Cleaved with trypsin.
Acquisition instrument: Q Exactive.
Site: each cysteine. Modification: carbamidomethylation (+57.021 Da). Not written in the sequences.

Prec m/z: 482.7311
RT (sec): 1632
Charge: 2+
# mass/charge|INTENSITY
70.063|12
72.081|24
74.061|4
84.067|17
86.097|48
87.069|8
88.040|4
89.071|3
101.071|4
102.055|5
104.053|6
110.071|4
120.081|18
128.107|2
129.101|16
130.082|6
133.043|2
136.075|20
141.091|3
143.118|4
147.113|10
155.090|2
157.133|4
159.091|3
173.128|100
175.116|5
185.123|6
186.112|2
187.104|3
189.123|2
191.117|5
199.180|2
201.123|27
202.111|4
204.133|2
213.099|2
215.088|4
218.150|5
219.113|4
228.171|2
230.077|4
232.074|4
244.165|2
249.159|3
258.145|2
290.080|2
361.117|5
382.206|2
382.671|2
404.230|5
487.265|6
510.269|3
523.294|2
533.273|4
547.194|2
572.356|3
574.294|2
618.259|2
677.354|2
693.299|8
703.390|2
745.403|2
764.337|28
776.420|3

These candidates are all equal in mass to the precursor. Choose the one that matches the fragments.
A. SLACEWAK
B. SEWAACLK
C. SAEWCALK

A: SLACEWAK.

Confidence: 99%
Peak annotations:
- 173.128: a2
- 86.097: immonium L/I
- 764.337: y6
- 201.123: b2
- 129.101: y1-H2O
- 147.113: y1
- 693.299: y5
- 361.117: ACE internal
- 102.055: immonium E
- 218.150: y2
- 404.230: y3
- 533.273: y4
- 232.074: AC internal
- 159.091: immonium W
- 133.043: immonium C(cam)
- 547.194: ACEW internal
- 382.671: y6++
- 244.165: a3
- 290.080: CE internal